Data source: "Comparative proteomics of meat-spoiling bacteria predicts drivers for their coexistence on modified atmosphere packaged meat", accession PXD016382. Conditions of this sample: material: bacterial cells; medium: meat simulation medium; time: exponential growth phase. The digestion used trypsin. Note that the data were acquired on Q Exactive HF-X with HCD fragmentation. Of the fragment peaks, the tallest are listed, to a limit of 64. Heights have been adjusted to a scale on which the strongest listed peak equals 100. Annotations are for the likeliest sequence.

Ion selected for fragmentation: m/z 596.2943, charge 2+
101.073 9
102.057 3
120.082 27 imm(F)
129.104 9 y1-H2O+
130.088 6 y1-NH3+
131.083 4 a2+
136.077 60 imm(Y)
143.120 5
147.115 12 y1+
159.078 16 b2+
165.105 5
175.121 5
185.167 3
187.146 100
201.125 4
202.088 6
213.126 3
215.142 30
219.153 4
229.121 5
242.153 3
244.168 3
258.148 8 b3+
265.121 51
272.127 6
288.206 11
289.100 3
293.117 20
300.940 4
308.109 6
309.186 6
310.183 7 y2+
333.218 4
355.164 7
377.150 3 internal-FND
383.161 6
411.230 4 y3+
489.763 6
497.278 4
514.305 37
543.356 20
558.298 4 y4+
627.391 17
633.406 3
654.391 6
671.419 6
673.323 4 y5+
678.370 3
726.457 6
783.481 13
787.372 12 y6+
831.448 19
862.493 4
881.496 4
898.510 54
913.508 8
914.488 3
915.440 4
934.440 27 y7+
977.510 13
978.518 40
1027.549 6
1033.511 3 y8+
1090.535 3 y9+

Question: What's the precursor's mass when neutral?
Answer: 1190.574 Da; that is (m/z − 1.00728) times 2.

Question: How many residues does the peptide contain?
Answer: Number of residues: 10.

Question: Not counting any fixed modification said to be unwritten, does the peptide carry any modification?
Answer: The answer is no.

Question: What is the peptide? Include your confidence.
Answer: TGVFNDFTYK
Assignment confidence: confident, 99%

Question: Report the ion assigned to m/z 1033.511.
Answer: The peak at m/z 1033.511 belongs to y8+, i.e. the last 8 residues (VFNDFTYK), charge 1+.

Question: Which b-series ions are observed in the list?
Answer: b2 and b3.

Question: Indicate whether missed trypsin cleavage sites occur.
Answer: It has none.